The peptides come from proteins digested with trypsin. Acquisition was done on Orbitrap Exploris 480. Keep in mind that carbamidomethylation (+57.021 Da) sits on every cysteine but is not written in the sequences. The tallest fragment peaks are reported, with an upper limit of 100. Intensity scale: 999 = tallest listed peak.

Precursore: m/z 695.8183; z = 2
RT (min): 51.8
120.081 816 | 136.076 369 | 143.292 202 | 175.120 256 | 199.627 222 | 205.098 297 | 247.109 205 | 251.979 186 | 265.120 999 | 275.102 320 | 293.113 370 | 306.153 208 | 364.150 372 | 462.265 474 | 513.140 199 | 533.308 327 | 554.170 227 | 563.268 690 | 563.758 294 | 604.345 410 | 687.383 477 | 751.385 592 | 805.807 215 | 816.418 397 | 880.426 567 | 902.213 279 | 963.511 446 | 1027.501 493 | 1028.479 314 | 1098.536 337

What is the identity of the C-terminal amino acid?
Arginine, written R.

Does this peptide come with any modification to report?
Yes, the following: oxidation on M6.

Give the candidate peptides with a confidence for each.
EYAFEM(+15.99)AASSIR
Reliability: almost certain
Also possible: n/a

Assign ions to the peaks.
120.08 -> imm F, 136.08 -> imm Y, 175.12 -> y1+, 265.12 -> a2+, 275.10 -> b2-H2O+, 293.11 -> b2+, 364.15 -> b3+, 462.27 -> y4+, 533.31 -> y5+, 604.35 -> y6+, 687.38 -> y7-CH4SO+, 751.39 -> y7+, 880.43 -> y8+, 1027.50 -> y9+, 1098.54 -> y10+

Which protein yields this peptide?
hydroxyacid-oxoacid transhydrogenase (AO090003000243, Q2ULW4, Aspergillus oryzae), residues 67 to 78.